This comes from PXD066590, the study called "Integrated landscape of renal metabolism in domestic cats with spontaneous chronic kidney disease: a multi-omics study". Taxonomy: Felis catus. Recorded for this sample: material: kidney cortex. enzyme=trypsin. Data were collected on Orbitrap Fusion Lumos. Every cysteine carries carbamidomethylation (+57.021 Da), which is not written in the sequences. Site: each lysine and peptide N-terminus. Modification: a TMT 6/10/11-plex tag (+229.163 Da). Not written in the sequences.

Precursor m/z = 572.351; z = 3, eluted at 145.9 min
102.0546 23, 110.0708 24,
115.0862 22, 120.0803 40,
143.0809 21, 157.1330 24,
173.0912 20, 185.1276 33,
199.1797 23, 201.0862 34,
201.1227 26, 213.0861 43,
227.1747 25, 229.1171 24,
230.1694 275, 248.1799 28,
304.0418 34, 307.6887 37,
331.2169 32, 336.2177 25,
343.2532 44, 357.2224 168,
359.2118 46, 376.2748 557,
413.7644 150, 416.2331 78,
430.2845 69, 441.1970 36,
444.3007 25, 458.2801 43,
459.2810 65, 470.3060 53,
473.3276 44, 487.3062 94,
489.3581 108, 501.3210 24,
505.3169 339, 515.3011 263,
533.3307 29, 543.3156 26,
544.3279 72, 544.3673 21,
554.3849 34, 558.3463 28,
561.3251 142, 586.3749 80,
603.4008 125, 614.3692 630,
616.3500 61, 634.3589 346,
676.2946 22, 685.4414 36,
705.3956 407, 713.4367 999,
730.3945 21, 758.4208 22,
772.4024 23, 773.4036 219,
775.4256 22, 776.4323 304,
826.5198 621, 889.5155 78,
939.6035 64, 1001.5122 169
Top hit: ADVVVLLAAEEK
Confidence in the match: 99%
Modified residues: only the fixed ones | Molecular formula: C72[13C]8H137N15[15N]2O23 | Calculated monoisotopic mass: 1714.0282 Da | Intensity explained: 72% | Backbone bonds with an ion: 10 of 11 | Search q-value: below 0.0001 | Residues whose order the peaks leave open: A1-D2
Fragment matches:
102.0546 23 [imm(E)], 110.0708 24 [?],
115.0862 22 [AA-CO internal], 120.0803 40 [?],
143.0809 21 [AA internal], 157.1330 24 [LA-CO internal],
173.0912 20 [AE-CO internal], 185.1276 33 [LA internal],
199.1797 23 [LL-CO internal], 201.0862 34 [AE internal],
201.1227 26 [?], 213.0861 43 [?],
227.1747 25 [LL internal], 229.1171 24 [?],
230.1694 275 [tag ion], 248.1799 28 [?],
304.0418 34 [?], 307.6887 37 [?],
331.2169 32 [?], 336.2177 25 [?],
343.2532 44 [?], 357.2224 168 [?],
359.2118 46 [?], 376.2748 557 [y1],
413.7644 150 [?], 416.2331 78 [b2],
430.2845 69 [?], 441.1970 36 [?],
444.3007 25 [?], 458.2801 43 [?],
459.2810 65 [?], 470.3060 53 [?],
473.3276 44 [?], 487.3062 94 [a3],
489.3581 108 [?], 501.3210 24 [?],
505.3169 339 [y2], 515.3011 263 [b3],
533.3307 29 [?], 543.3156 26 [?],
544.3279 72 [?], 544.3673 21 [?],
554.3849 34 [?], 558.3463 28 [?],
561.3251 142 [?], 586.3749 80 [a4],
603.4008 125 [?], 614.3692 630 [b4],
616.3500 61 [y3-H2O], 634.3589 346 [y3],
676.2946 22 [?], 685.4414 36 [a5],
705.3956 407 [y4], 713.4367 999 [b5],
730.3945 21 [?], 758.4208 22 [y5-H2O],
772.4024 23 [?], 773.4036 219 [?],
775.4256 22 [?], 776.4323 304 [y5],
826.5198 621 [b6], 889.5155 78 [y6],
939.6035 64 [b7], 1001.5122 169 [?]